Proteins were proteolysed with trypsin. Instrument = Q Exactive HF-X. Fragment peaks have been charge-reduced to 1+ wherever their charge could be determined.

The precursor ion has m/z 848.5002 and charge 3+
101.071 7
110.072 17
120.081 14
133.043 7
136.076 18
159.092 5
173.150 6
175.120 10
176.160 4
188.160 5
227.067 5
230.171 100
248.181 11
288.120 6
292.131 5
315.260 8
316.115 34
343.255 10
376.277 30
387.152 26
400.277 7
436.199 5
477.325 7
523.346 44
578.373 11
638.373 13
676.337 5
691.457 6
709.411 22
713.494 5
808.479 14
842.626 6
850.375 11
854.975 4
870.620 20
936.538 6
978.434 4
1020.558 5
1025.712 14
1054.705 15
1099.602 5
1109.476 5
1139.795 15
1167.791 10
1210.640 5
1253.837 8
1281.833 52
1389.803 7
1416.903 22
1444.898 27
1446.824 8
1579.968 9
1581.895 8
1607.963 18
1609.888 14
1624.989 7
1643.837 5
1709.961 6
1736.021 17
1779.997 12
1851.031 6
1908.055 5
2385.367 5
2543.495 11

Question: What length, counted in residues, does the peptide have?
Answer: 16 amino acid residues.

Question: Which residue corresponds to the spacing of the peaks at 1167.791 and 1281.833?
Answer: The gap comes to 114.042. The residue that fits is asparagine (N), residue mass 114.043.

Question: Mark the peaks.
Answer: y1 +K[+229.1629] at 376.28, y2 +F at 523.35, y3 +D at 638.37, y4 +A at 709.41, y5 +V at 808.48, y6 +Q at 936.54, y7 +Y at 1099.60, b1 +[+229.1629]-L at 343.26, b2 +G at 400.28, b4 +IK[+229.1629] at 870.62, b6 +PS at 1054.71, b7 +I at 1167.79, b8 +N at 1281.83, b9 +Y at 1444.90, b10 +Y at 1607.96, b11 +Q at 1736.02, a1 at 315.26, a4 at 842.63, a7 at 1139.80, a8 at 1253.84, a9 at 1416.90, a10 at 1579.97, precursor at 2543.50, int. YQ at 292.13, Imm-Q at 101.07, Imm-F at 120.08, Imm-Y at 136.08, intact tag at 230.17

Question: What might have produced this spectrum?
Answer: [+229.1629]-LGIK[+229.1629]PSINYYQVADFK[+229.1629] (prob. 0.99)

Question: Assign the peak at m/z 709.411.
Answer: Identity of m/z 709.411: y4 - the last 4 residues (ADFK), charge 1+.

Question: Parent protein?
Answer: Ribonuclease T2 (RNASET2, O00584), residues 154 to 169.

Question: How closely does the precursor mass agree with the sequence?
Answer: The calculated value is m/z 848.4995, and the resulting error is +0.8 ppm.